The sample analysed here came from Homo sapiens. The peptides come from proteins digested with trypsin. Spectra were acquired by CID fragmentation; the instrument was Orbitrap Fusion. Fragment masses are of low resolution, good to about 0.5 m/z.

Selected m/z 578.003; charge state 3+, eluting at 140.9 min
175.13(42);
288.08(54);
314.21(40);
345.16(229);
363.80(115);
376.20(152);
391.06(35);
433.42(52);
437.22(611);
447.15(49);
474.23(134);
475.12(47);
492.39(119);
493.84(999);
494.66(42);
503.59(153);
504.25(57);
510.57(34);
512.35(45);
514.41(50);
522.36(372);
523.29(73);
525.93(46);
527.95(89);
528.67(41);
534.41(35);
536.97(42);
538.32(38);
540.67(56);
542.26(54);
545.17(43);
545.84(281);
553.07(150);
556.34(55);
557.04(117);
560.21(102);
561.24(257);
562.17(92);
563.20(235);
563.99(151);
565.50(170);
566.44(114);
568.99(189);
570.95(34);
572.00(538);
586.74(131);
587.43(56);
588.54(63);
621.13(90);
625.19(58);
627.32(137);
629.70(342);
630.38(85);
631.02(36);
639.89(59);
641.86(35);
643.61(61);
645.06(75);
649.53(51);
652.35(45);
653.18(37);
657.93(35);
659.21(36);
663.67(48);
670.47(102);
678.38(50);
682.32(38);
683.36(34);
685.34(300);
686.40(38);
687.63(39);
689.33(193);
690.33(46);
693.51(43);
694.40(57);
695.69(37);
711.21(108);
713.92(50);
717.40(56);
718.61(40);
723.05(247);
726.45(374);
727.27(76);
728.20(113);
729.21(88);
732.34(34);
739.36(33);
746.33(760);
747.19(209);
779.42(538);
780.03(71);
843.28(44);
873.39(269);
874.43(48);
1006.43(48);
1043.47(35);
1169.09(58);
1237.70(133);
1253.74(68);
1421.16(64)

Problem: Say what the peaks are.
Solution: 175.13 = y1+, 288.08 = y2+, 345.16 = y3+, 474.23 = y4+, 561.24 = y5+, 689.33 = y6+, 746.33 = y7+, 1006.43 = y9+, 503.59 = y9++, 553.07 = y10++, 514.41 = b3+, 627.32 = b4+, 726.45 = b5+, 363.80 = b5++, 873.39 = b6+, 437.22 = b6++, 493.84 = b7++, 522.36 = b8++, 586.74 = b9++, 629.70 = b10++, 694.40 = b11++, 723.05 = b12++, 779.42 = b13++, 685.34 = b11-H2O++, 572.00 = precursor-H2O+++, 475.12 = y4+ isotope, 562.17 = y5+ isotope, 690.33 = y6+ isotope, 727.27 = b5+ isotope, 747.19 = y7+ isotope, 874.43 = b6+ isotope

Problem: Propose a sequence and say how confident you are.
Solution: (tmt)-GQVLVFLGQSEGLR (99%)

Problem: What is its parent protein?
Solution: Integrin alpha-IIb (ITGA2B, P08514), residues 418 to 431.